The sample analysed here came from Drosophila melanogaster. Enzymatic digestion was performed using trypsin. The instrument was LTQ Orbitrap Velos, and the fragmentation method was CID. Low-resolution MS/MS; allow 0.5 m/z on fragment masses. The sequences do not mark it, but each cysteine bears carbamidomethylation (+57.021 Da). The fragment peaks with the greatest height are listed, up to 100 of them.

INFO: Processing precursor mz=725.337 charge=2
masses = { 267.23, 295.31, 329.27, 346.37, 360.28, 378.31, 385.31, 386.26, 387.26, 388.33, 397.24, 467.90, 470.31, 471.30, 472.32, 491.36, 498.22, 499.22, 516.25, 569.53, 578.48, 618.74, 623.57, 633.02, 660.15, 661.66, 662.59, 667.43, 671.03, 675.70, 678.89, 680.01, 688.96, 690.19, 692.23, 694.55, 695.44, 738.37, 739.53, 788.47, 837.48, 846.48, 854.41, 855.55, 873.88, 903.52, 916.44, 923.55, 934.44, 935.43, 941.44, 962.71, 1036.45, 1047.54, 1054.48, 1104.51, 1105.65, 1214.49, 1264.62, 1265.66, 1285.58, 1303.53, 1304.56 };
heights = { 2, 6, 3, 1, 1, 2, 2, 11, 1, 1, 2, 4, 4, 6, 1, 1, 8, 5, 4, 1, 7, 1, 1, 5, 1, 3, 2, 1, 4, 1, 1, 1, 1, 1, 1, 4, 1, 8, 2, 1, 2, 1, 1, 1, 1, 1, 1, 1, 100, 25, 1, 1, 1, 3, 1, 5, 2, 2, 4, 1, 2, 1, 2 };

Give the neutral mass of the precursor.
1448.659 Da [(m/z − 1.00728) × 2].

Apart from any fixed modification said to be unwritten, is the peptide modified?
Negative.

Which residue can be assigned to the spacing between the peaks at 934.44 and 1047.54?
For a gap of 113.10, the match is leucine or isoleucine (L/I), with residue mass 113.08.

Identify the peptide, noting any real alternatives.
QGCGLPVCSLCAK (confidence 99%)

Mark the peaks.
b3-NH3 (329.27); b4-NH3 (386.26); b4-NH3 isotope (387.26); y8++ (467.90); b5-H2O (498.22); b5 (516.25); y5 (578.48); y11++ (633.02); y6 (738.37); y6 isotope (739.53); y8 (934.44); y8 isotope (935.43); y9 (1047.54); y10 (1104.51); y10 isotope (1105.65); b11-H2O (1214.49); y11 (1264.62); y11 isotope (1265.66)

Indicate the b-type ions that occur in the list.
b5.